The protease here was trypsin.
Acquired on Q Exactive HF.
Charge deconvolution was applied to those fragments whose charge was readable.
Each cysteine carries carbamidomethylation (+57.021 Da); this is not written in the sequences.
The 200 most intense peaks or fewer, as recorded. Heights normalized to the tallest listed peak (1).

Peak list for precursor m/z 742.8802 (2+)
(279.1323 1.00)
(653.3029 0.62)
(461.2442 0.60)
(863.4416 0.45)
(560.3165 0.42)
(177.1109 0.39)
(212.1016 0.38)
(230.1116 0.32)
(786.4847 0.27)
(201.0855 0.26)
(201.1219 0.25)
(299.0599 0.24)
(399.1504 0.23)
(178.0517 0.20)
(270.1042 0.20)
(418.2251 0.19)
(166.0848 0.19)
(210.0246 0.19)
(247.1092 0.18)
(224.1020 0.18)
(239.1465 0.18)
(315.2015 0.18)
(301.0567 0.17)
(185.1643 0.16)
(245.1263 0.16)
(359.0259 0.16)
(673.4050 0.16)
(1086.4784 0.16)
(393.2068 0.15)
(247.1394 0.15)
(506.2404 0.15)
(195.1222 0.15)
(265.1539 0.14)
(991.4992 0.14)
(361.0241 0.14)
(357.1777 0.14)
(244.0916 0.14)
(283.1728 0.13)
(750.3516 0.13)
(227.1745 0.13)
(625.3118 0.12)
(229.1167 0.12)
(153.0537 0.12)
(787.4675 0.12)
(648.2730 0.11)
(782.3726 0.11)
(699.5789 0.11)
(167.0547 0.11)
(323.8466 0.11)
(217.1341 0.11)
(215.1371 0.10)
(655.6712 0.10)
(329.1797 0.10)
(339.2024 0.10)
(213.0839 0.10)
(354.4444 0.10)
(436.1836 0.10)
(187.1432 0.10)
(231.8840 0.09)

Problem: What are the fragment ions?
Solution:
- 166.0848: y_1
- 265.1539: y_2
- 393.2068: y_3
- 245.1263: b_2
- 653.3029: b_5
- 750.3516: b_6
- 863.4416: b_7
- 991.4992: b_8
- 217.1341: a_2
- 625.3118: a_5

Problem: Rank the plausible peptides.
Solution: FPFFNPIQTQVF, confident, 99%

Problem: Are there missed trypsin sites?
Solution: Count: 0.